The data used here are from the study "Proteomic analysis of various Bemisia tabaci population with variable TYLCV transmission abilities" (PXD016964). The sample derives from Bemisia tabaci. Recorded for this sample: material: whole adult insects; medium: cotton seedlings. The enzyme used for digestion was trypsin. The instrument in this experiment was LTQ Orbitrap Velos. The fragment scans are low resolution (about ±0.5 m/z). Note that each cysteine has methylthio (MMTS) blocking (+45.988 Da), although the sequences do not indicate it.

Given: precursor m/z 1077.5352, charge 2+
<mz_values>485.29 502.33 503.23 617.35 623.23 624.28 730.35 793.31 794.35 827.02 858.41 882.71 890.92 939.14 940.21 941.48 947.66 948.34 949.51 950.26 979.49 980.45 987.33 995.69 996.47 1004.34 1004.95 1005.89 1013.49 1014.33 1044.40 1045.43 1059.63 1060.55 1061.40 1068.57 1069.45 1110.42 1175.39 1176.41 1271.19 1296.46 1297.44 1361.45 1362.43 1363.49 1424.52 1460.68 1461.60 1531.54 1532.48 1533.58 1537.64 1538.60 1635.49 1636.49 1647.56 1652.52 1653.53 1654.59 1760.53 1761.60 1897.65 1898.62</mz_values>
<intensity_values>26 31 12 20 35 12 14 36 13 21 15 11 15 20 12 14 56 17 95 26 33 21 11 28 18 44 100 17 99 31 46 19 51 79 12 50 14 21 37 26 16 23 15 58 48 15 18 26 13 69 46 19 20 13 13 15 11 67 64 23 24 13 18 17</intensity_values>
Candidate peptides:
1) KKHNDAVGEMGEQIDQLNK (99%)
Modifications: none; Calculated monoisotopic mass: 2153.0535 Da; Precursor mass error: +1.1 ppm; Organism: Bemisia tabaci; Order not fixed by the main ion series: N4-D5, G8-E9, N18-K19
What each peak is:
502.33	y4
503.23	y4 M+1
617.35	y5
623.23	b5
624.28	b5 M+1
730.35	y6
793.31	b7
794.35	b7 M+1
827.02	b15++
858.41	y7
890.92	b16++
947.66	b17++
949.51	y17++
979.49	b9
980.45	b9 M+1
987.33	y8
1004.34	b18++ or y18-H2O++
1013.49	y18++
1044.40	y9
1045.43	y9 M+1
1068.57	p-H2O++
1110.42	b10
1175.39	y10
1176.41	y10 M+1
1296.46	b12
1297.44	b12 M+1
1361.45	y12
1362.43	y12 M+1
1424.52	b13
1460.68	y13
1461.60	y13 M+1
1531.54	y14
1532.48	y14 M+1
1537.64	b14
1538.60	b14 M+1
1635.49	b15-NH3
1636.49	b15-NH3 M+1
1652.52	b15
1653.53	b15 M+1
1760.53	y16
1761.60	y16 M+1
1897.65	y17
1898.62	y17 M+1